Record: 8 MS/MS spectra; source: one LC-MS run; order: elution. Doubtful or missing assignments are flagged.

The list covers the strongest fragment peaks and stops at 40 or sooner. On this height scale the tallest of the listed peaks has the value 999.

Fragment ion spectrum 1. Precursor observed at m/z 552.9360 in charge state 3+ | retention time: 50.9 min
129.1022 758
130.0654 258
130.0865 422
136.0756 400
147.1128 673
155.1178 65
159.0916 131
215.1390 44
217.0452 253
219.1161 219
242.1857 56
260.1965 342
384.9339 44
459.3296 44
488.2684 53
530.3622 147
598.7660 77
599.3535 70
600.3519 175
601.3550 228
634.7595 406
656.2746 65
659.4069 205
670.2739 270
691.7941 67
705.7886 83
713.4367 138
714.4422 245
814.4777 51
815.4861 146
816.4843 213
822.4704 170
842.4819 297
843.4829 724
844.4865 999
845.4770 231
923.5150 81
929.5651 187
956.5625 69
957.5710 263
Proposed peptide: M(+15.99)VDEGWTYEAALKK - high, 90%
Modified residues: oxidation on M1
Elemental formula: C74H113N17O24S
Observed mass: 1655.786 Da
Annotated peaks: y1+ = 147.1128; y4+ = 459.3296; y5+ = 530.3622; y6+ = 659.4069; y7+ = 822.4704; y8+ = 923.5150; y1-H2O+ = 129.1022; y1-NH3+ = 130.0865; a2+ = 219.1161; imm. Y = 136.0756; imm. W = 159.0916

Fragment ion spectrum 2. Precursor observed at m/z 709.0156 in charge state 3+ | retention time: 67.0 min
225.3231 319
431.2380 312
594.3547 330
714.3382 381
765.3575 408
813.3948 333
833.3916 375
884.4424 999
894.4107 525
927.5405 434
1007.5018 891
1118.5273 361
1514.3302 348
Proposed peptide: KDNNIEVAYALENGYHFK - high, 90%
Modified residues: none
Elemental formula: C96H141N25O30
Observed mass: 2124.025 Da
Annotated peaks: y3+ = 431.2380; y6+ = 765.3575; y7+ = 894.4107; y8+ = 1007.5018; b6+ = 714.3382; b7+ = 813.3948; b8+ = 884.4424; b10+ = 1118.5273

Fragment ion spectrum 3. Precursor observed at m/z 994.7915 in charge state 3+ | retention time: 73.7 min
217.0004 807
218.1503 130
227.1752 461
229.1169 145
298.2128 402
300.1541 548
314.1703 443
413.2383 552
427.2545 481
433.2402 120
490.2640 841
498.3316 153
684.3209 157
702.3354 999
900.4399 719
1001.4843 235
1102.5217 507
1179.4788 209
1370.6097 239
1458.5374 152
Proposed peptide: ILAEVVGYGSNC(+57.02)DAYHMTTPTPDGSGAAK - high, 90%
Modified residues: carbamidomethylation on C12
Elemental formula: C127H196N34O45S2
Observed mass: 2981.353 Da
Annotated peaks: y2+ = 218.1503; y5+ = 433.2402; y6+ = 490.2640; y8+ = 702.3354; y10+ = 900.4399; y11+ = 1001.4843; y12+ = 1102.5217; y14+ = 1370.6097; y23++ = 1179.4788; b2+ = 227.1752; b3+ = 298.2128; b4+ = 427.2545; y8-H2O+ = 684.3209; EV internal = 229.1169; AEV internal = 300.1541; LAE internal = 314.1703; LAEV internal = 413.2383

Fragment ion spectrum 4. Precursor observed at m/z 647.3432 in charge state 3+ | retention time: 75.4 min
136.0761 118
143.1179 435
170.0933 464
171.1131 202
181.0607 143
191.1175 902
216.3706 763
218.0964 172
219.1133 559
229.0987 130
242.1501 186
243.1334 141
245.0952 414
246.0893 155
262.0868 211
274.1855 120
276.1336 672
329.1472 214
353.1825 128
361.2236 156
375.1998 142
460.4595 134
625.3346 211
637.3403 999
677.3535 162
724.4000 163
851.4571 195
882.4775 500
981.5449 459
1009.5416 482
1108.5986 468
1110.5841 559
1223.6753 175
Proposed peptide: AFGIAEQLEVGTVHINNK - very high, 99%
Modified residues: none
Elemental formula: C86H138N24O27
Observed mass: 1939.008 Da
Annotated peaks: y3+ = 375.1998; y5+ = 625.3346; y6+ = 724.4000; y8+ = 882.4775; y9+ = 981.5449; y10+ = 1110.5841; y11+ = 1223.6753; b2+ = 219.1133; b3+ = 276.1336; a2+ = 191.1175; GIA internal = 242.1501; AEQ internal = 329.1472

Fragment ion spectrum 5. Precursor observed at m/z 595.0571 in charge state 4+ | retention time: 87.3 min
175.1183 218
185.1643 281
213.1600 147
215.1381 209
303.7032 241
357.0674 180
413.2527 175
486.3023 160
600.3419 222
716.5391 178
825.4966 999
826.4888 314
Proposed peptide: LVIENLEDSYNFDPKNPTLR - high, 90%
Modified residues: none
Elemental formula: C106H165N27O35
Observed mass: 2376.199 Da
Annotated peaks: y1+ = 175.1183; y4+ = 486.3023; y5+ = 600.3419; y7+ = 825.4966; y7++ = 413.2527; b2+ = 213.1600; a2+ = 185.1643; TL internal = 215.1381

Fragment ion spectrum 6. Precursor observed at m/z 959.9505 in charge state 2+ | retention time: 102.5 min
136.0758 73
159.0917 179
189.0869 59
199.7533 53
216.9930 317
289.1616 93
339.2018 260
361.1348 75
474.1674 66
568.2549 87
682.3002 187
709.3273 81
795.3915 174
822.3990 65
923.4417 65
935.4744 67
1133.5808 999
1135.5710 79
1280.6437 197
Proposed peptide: MSTGDFFPLQINYEEK - high, 90%
Modified residues: none
Elemental formula: C87H127N19O28S
Observed mass: 1917.886 Da
Annotated peaks: y4+ = 568.2549; y5+ = 682.3002; y6+ = 795.3915; y7+ = 923.4417; y9+ = 1133.5808; y10+ = 1280.6437; b5-H2O+ = 474.1674; ST internal = 189.0869; PLQ internal = 339.2018; STGD internal = 361.1348; imm. Y = 136.0758

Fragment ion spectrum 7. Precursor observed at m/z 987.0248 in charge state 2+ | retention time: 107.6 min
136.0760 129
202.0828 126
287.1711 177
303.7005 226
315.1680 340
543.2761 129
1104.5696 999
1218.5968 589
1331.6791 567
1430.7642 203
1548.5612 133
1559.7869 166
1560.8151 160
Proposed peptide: SGGLVEVLNPSQVFLEER - high, 90%
Modified residues: none
Elemental formula: C87H141N23O29
Observed mass: 1972.035 Da
Annotated peaks: y9+ = 1104.5696; y10+ = 1218.5968; y11+ = 1331.6791; y12+ = 1430.7642; y13+ = 1559.7869; b3+ = 202.0828; b4+ = 315.1680; b6+ = 543.2761; a4+ = 287.1711

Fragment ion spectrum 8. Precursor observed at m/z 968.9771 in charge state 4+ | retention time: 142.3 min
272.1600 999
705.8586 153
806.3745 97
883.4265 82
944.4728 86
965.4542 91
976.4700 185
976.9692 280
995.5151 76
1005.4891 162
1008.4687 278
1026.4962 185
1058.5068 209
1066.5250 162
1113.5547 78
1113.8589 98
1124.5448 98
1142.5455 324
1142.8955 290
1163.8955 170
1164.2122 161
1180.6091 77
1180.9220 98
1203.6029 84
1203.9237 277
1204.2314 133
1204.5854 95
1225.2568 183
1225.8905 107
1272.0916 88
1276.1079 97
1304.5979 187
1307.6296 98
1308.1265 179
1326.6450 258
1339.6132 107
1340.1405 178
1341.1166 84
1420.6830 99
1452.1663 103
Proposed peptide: TVALSGLDTLSHALESYVSVM(+15.99)ASDFTRPWSM(+15.99)EAIR - low, 60%
Observed mass: 3871.879 Da
Annotated peaks: y8+ = 1005.4891; y13++ = 806.3745; y17++ = 1008.4687; y23++ = 1339.6132; b3+ = 272.1600; y17-CH4SO++ = 976.4700; y23-CH4SO++ = 1307.6296; y17-CH4SO++ isotope = 976.9692; y23-CH4SO++ isotope = 1308.1265

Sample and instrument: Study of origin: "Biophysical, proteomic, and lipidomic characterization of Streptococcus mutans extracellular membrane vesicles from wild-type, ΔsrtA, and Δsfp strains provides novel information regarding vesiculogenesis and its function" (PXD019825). The biological material was derived from Streptococcus mutans serotype C. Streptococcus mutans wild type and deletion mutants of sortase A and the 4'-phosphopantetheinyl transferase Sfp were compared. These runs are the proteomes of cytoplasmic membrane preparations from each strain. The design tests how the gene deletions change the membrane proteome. Sample details: material: cytoplasmic membrane; medium: Terleckyj defined medium; genotype: sfp deletion. Enzyme: trypsin. The measurements were made on Q Exactive HF.